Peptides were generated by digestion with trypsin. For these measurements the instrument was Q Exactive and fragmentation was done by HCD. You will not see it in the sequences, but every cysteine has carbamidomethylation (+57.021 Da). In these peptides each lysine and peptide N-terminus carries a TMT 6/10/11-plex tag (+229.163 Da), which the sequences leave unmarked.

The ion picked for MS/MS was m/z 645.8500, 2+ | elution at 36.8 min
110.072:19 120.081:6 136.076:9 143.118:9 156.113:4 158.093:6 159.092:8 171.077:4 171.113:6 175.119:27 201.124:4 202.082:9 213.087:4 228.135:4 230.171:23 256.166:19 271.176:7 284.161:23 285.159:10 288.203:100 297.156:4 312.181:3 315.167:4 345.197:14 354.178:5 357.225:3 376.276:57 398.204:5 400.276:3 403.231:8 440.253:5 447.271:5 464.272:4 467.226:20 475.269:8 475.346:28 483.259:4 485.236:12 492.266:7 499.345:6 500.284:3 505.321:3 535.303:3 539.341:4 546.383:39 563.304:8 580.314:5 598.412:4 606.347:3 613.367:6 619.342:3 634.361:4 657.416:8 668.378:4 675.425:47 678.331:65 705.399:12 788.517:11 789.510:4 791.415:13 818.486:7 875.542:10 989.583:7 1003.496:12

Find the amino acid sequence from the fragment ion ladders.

The precursor's neutral mass is 1289.685 Da, given m/z 645.8500 and charge 2+.

y series, read from the C-terminus, starting from water plus a proton (19.018):
y1 175.119: +156.101 = R
y2 288.203: +113.084 = L/I
y3 403.231: +115.028 = a gap consistent with D
y4 500.284: +97.053 = P
y5 613.367: +113.083 = L/I
From the final y ion to the whole peptide (MH+): 677.33 = an open gap

The b ions, taken from the N-terminus, build up from a proton (1.007):
b1 345.197: +344.190 = D with the terminal +229.16
b2 492.266: +147.069 = F
b3 563.304: +71.038 = A
b4 678.331: +115.027 = D
b5 791.415: +113.084 = L/I
b7 1003.496: +212.081 = a gap that may be D + P (this step gives no order)
From the final b ion to the full peptide (MH+, water subtracted): 269.19 = a gap that may be L/I + R (this step gives no order)

What the steps support is DFADLP{115.028}LR; they leave the rest open. L is written for L/I.

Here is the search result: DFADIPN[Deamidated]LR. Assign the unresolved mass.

115.028 Da is N[Deamidated], whose residues add up to 115.027.
Its calculated mass is 1289.682 Da, and the precursor gives 1289.685.

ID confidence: confident
Assigned peaks:
288.203 y2
678.331 b4
175.119 y1
230.171 tag ion
345.197 b1
791.415 b5
1003.496 b7
563.304 b3
403.231 y3
492.266 b2
271.176 y2-NH3
158.093 y1-NH3
613.367 y5
120.081 imm. F
464.272 a2
483.259 y4-NH3
500.284 y4